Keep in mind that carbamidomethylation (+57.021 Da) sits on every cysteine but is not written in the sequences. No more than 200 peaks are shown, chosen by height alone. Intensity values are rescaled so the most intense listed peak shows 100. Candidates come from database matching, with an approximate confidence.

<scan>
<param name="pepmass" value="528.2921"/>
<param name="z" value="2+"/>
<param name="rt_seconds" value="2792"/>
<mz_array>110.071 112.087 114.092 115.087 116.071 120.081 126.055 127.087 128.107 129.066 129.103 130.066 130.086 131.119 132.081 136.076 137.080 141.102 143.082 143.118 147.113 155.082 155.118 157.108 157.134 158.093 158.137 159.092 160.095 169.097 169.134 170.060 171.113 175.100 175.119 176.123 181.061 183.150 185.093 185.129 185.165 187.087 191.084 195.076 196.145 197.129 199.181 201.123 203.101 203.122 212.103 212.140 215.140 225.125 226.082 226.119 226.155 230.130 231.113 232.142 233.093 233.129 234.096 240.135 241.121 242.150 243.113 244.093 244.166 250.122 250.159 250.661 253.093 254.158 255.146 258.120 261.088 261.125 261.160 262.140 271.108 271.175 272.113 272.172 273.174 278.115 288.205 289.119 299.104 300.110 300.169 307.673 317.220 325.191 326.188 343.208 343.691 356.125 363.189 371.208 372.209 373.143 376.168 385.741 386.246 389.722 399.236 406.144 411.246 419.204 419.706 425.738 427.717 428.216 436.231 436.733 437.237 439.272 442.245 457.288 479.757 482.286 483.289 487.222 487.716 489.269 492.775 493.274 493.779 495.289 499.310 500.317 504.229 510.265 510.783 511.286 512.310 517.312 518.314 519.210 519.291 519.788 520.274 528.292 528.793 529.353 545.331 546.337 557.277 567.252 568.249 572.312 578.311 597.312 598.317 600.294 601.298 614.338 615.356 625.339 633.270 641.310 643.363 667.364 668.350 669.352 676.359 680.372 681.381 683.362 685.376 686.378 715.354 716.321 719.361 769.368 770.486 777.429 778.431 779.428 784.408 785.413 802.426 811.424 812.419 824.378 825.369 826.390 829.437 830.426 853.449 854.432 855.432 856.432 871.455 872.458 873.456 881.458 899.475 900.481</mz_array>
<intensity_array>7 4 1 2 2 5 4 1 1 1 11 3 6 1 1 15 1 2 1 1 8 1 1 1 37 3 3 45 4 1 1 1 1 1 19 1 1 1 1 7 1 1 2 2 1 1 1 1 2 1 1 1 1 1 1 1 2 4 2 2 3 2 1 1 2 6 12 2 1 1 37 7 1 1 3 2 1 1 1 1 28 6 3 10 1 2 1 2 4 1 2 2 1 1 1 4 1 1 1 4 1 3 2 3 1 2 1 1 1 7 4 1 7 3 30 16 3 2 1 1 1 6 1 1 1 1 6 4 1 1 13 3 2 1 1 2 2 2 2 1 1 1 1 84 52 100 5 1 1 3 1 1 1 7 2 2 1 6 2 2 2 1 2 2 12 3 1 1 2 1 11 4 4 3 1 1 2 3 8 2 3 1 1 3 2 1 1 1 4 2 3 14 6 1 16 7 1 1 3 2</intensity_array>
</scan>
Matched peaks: y1+ +R = 175.119, y2+ +P = 272.172, y4+ +AR = 499.310, y4++ = 250.159, y5+ +D = 614.338, y5++ = 307.673, y6+ +A = 685.376, y7+ +W = 871.455, y7++ = 436.231, y8++ +I = 492.775, b2+ +AI = 185.129, b3+ +W = 371.208, b4+ +A = 442.245, b5+ +D = 557.277, b7+ +AR = 784.408, b8+ +P = 881.458, y1-H2O+ = 157.108, y1-NH3+ = 158.093, y2-NH3+ = 255.146, y3-NH3+ = 411.246, y4-NH3+ = 482.286, y5-NH3+ = 597.312, y6-H2O+ = 667.364, y6-NH3+ = 668.350, y7-H2O+ = 853.449, y7-NH3+ = 854.432, y7-NH3++ = 427.717, a2+ = 157.134, p-H2O++ = 519.291, p++ = 528.292, IW internal = 300.169, immonium R-NH3 = 112.087, immonium W = 159.092, a2+ isotope = 158.137, immonium W isotope = 160.095, y1+ isotope = 176.123, y4++ isotope = 250.661, y2+ isotope = 273.174, b3+ isotope = 372.209, y7-NH3++ isotope = 428.216, y7++ isotope = 436.733, y7++ 2nd isotope = 437.237, y4-NH3+ isotope = 483.289, y8++ isotope = 493.274, y8++ 2nd isotope = 493.779, y4+ isotope = 500.317, p++ isotope = 528.793, y5-NH3+ isotope = 598.317, y6-NH3+ isotope = 669.352, y6+ isotope = 686.378, b7+ isotope = 785.413, y7-NH3+ isotope = 855.432, y7-NH3+ 2nd isotope = 856.432, y7+ isotope = 872.458, y7+ 2nd isotope = 873.456
Best candidate: AIWADARPR
Conf.: firm
Formula: C47H74N16O12; Monoisotopic mass: 1054.5672 Da; Precursor error: +2.3 ppm; Bond coverage: 7 of 8; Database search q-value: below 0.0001; Source protein: Vitellogenin domain-containing protein (101743290, A0A8R2M810); Residues: 3198-3206; Organism: Bombyx mori; Neutral mass: 1054.570 Da; Order taken from the database: A6-R7

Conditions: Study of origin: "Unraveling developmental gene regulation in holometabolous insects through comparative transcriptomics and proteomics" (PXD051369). The sample was obtained from Bombyx mori. Sample details: material: whole animal; time: pupa, day 3 post-pupation; stage: pupa. The proteins were cleaved with trypsin. Acquired on Orbitrap Exploris 480 with HCD.